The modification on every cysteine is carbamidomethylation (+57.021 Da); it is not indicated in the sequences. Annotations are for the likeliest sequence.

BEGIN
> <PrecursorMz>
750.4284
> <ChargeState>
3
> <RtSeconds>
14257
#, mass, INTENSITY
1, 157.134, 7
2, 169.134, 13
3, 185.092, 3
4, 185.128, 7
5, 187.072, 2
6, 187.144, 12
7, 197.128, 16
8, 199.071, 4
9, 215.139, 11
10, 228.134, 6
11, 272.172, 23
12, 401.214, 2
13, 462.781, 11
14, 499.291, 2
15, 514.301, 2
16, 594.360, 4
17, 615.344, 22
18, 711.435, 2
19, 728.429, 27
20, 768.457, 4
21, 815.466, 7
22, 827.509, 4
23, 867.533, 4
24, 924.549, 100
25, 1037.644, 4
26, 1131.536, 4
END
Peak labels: y2 272.172, y3 401.214, y4 514.301, y5 615.344, y6 728.429, y7 827.509, y8 924.549, y8++ 462.781, y9 1037.644, b2 185.128, b5 499.291, b7 711.435, b8 768.457, b9 867.533, b6-H2O 594.360, a2 157.134, PV-CO internal 169.134, IT-CO internal 187.144, PV internal 197.128, IT internal 215.139, VQ internal 228.134
What it could be: {"AIVQSIVGVESELPVITLEPR": "99%"}
Formula: C101H173N25O32
Precursor error: -2.0 ppm
Intensity explained: 93%
Bond coverage: 13 of 20
Source protein: Flagellar biosynthesis protein FlhA (flhA, Q88EV8)
Residues: 594-614
Species: Pseudomonas putida
Order not fixed by the main ion series: A1-I2, V3-S5, I6-V7, E10-E12, P20-R21

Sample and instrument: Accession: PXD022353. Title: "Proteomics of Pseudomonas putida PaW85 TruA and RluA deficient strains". Sample from Pseudomonas putida KT2440. Sample details: strain: PaW85 (KT2440 isogenic); material: whole cells; genotype: rluA deletion; medium: M9 glucose + casamino acids; time: mid-log phase. Digestion: trypsin. Spectra from LTQ Orbitrap XL.